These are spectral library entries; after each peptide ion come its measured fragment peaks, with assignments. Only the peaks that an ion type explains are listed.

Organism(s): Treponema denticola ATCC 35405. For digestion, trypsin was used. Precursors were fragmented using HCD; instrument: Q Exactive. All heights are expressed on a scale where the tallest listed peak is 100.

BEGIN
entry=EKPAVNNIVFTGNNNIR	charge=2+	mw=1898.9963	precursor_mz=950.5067
#Peak m/z	I	Ion
1642.869	24	y15
1625.849	3	y15-NH3
1545.819	12	y14
1474.778	23	y13
1375.709	61	y12
1358.683	8	y12-NH3
1261.668	29	y11
1244.640	5	y11-NH3
1147.624	27	y10
1034.539	100	y9
1017.509	5	y9-NH3
935.471	77	y8
918.449	5	y8-NH3
917.463	3	y8-H2O
885.985	4	y16++
821.938	6	y15++
813.427	3	y15-NH3++
788.402	31	y7
771.374	3	y7-NH3
687.355	23	y6
670.331	3	y6-NH3
630.334	3	y5
609.337	14	int(PAVNNI)
525.305	3	b5
516.291	4	y4
507.295	3	b5-H2O
499.264	3	y4-NH3
496.253	17	int(PAVNN)
441.247	5	int(VNNI)
426.237	5	b4
402.249	3	y3
385.220	4	y3-NH3
382.209	19	int(PAVN)
342.177	11	int(NNI)
337.188	6	b3-H2O
328.161	6	int(VNN)
288.203	4	y2
268.166	27	int(PAV)
258.145	14	b2
240.135	22	b2-H2O
229.094	12	int(NN)
228.135	10	int(NI)
214.118	4	int(VN)
200.140	6	int(NI-CO)
186.124	3	int(VN-CO)
175.119	20	y1
169.097	59	int(PA)
158.093	3	y1-NH3
141.102	21	int(PA-CO)
END
Confidence in the match: 99%

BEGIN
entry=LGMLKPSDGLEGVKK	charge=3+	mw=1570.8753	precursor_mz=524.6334
#Peak m/z	I	Ion
1157.654	2	y11
1029.557	29	y10
932.505	3	y9
899.466	2	b9
845.471	2	y8
729.899	1	y14++
599.268	3	int(PSDGLE)
579.332	4	y11++
560.339	8	y5
542.334	2	y5-H2O
515.283	4	y10++
470.224	3	int(PSDGL)
431.297	8	y4
357.142	3	int(PSDG)
302.153	5	b3
300.119	4	int(PSD)
275.208	10	y2
271.670	2	y5-H2O++
257.198	3	y2-H2O
171.113	7	b2
147.113	9	y1
143.118	6	a2
130.086	7	y1-NH3
129.102	100	y1-H2O
END
Confidence in the match: 99%

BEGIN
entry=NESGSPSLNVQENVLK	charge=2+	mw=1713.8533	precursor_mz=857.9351
#Peak m/z	I	Ion
1471.781	11	y14
1384.745	12	y13
1327.725	8	y12
1240.691	72	y11
1223.667	7	y11-NH3
1222.672	4	y11-H2O
1143.641	19	y10
1056.607	18	y9
943.522	34	y8
926.497	6	y8-NH3
829.479	23	y7
730.410	31	y6
713.385	13	y6-NH3
712.403	6	y6-H2O
639.349	7	int(PSLNVQ)
620.850	13	y11++
602.352	22	y5
511.292	17	int(PSLNV)
475.177	9	b5
473.309	21	y4
471.220	16	int(NVQE)
458.150	6	b5-NH3
457.167	9	b5-H2O
412.219	24	int(PSLN)
388.146	6	b4
372.152	8	int(QEN)
371.119	9	b4-NH3
370.136	12	b4-H2O
359.265	7	y3
343.162	7	int(ENV)
342.178	5	int(NVQ)
331.125	15	b3
327.203	5	int(LNV)
325.151	5	int(ENV-H2O)
315.167	4	int(SLN)
314.097	9	b3-NH3
313.115	15	b3-H2O
298.176	5	int(PSL)
280.165	10	int(PSL-H2O)
260.197	23	y2
258.109	7	int(QE)
244.093	100	b2
240.098	4	int(QE-H2O)
232.093	11	int(SGS)
228.134	7	int(LN)
227.066	20	b2-NH3
226.082	43	b2-H2O
216.098	61	a2
214.118	8	int(NV)
214.082	4	int(SGS-H2O)
186.124	6	int(NV-CO)
185.092	16	int(SP)
167.082	9	int(SP-H2O)
157.097	11	int(SP-CO)
147.113	21	y1
145.061	10	int(SG)
130.086	11	y1-NH3
129.102	15	y1-H2O
END
Confidence in the match: 99%

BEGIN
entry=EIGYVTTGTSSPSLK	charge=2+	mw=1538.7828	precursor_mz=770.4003
#Peak m/z	I	Ion
1297.666	10	y13
1240.643	2	y12
1077.580	23	y11
1059.571	3	y11-H2O
978.510	49	y10
960.498	6	y10-H2O
877.462	23	y9
859.453	4	y9-H2O
776.415	26	y8
758.403	3	y8-H2O
719.398	7	y7
618.346	13	y6
513.304	3	y5-H2O
463.220	5	b4
445.208	9	b4-H2O
444.282	70	y4
435.224	11	a4
426.272	9	y4-H2O
421.209	4	int(GYVT)
361.175	4	int(TTGT)
347.229	5	y3
334.176	5	int(IGY)
329.218	2	y3-H2O
320.161	7	int(GYV)
300.155	20	b3
298.176	5	int(PSL)
282.145	15	b3-H2O
280.166	7	int(PSL-H2O)
263.139	4	int(YV)
260.197	9	y2
243.134	14	b2
242.187	2	y2-H2O
235.144	8	int(YV-CO)
225.123	31	b2-H2O
221.092	17	int(GY)
215.139	66	a2
203.102	3	int(TT)
201.123	9	int(VT)
193.097	32	int(GY-CO)
185.092	10	int(SP)
183.113	3	int(VT-H2O)
173.129	3	int(VT-CO)
167.082	4	int(SP-H2O)
157.097	2	int(SP-CO)
147.113	8	y1
136.076	100	imm Y
130.086	5	y1-NH3
129.102	7	y1-H2O
END
Confidence in the match: 99%